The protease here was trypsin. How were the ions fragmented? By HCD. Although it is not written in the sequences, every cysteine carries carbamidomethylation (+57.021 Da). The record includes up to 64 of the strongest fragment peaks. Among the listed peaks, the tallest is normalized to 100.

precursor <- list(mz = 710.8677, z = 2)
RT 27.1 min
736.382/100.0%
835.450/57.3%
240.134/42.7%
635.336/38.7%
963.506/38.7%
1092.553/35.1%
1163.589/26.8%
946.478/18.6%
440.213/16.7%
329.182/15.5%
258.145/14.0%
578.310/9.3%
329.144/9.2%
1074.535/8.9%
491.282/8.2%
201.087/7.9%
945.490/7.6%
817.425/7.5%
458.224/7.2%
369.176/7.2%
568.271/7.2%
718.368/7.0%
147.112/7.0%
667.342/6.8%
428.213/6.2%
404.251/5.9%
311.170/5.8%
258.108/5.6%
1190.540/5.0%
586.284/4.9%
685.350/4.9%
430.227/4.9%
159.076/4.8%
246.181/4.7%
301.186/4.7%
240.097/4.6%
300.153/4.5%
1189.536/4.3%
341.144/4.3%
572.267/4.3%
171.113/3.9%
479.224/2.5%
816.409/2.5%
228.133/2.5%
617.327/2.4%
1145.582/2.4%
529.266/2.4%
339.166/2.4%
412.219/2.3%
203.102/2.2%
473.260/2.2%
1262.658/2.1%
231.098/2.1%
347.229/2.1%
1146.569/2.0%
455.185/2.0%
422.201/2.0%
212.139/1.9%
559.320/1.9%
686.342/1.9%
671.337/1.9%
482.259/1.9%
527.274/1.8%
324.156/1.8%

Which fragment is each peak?
y1 at 147.11, b2 at 159.08, int(VA) at 171.11, int(AQ(+0.98)) at 201.09, int(QV) at 228.13, b3-H2O at 240.13, y2 at 246.18, int(Q(+0.98)Q) at 258.11, b3 at 258.15, int(VAQ(+0.98)) at 300.15, a4 at 301.19, b4-H2O at 311.17, int(AQ(+0.98)Q) at 329.14, b4 at 329.18, y3 at 347.23, y4 at 404.25, int(VAQ(+0.98)Q) at 428.21, a5 at 430.23, b5-H2O at 440.21, b5 at 458.22, y10^2 at 482.26, y5 at 491.28, b6-H2O at 568.27, y6 at 578.31, b6 at 586.28, y7-H2O at 617.33, y7 at 635.34, b7-H2O at 667.34, b7 at 685.35, y8-H2O at 718.37, y8 at 736.38, y9 at 835.45, y10-NH3 at 946.48, y10 at 963.51, y11-H2O at 1074.54, y11 at 1092.55, y12-H2O at 1145.58, y12-NH3 at 1146.57, y12 at 1163.59, y13 at 1262.66

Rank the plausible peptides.
GTVAQ(+0.98)QVTGSSGTVK
Posterior probability: 0.99

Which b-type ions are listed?
b2, b3, b4, b5, b6 and b7.

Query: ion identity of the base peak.
The ion at m/z 736.382 is y8, corresponding to the last 8 residues (TGSSGTVK), charge 1+.

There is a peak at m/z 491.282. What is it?
m/z 491.282 is y5: the last 5 residues (SGTVK), charge 1+.

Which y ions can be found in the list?
y1, y2, y3, y4, y5, y6, y7, y8, y9, y10, y11, y12 and y13.